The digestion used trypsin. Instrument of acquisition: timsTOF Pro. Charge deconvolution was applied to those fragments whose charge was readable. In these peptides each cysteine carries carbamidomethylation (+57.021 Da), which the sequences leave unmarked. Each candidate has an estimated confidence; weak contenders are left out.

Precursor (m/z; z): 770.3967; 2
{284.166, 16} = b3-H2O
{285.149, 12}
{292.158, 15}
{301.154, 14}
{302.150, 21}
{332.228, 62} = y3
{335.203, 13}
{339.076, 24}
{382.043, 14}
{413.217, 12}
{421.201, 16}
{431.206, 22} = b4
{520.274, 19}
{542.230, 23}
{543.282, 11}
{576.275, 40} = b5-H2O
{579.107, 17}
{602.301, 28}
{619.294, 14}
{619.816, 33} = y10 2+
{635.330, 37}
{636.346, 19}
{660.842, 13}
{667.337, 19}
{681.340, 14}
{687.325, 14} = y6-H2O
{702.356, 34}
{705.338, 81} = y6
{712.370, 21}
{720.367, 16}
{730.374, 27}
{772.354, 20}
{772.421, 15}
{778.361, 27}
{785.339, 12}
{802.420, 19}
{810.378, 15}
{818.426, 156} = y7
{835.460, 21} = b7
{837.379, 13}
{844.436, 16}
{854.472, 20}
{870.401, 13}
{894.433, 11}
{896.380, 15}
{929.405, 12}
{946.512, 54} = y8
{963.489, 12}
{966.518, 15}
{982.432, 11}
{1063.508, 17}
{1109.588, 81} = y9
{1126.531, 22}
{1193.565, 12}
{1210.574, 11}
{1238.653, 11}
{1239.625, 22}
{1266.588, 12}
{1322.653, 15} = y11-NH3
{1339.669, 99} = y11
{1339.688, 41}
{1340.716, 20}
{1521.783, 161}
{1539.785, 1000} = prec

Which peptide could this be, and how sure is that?
TVTEYKIEEDGKK
Reliability: confident
Other possibilities: none found

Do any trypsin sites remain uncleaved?
The count is 2, after K6 and K12.

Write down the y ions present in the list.
y3, y6, y7, y8, y9, y10 and y11.

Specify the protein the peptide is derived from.
Eukaryotic translation initiation factor 3 subunit G (Eif3g, Q9Z1D1), residues 66 to 78.

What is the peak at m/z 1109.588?
At m/z 1109.588 the ion is y9, which denotes the last 9 residues (YKIEEDGKK), charge 1+.